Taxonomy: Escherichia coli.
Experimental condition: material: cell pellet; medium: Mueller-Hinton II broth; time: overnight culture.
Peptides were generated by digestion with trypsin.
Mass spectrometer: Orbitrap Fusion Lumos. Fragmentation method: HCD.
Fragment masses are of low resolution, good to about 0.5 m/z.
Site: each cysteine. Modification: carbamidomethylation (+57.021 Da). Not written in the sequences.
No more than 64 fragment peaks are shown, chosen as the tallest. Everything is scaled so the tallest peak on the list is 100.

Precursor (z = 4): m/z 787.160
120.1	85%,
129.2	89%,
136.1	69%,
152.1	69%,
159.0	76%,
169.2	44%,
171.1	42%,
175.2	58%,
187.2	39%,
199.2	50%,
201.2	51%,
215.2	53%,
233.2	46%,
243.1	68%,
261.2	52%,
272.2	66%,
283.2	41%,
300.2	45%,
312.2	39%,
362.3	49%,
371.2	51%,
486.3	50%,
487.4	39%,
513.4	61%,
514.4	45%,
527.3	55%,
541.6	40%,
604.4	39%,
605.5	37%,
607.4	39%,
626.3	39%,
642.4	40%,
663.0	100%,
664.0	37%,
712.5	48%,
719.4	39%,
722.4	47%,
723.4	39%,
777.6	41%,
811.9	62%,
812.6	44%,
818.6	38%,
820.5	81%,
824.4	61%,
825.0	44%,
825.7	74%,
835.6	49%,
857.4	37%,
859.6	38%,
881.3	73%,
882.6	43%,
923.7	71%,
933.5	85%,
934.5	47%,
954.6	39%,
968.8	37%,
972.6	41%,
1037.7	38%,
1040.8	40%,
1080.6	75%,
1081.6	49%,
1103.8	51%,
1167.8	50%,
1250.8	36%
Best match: no peptide assigned
Precursor neutral mass: 3144.611 Da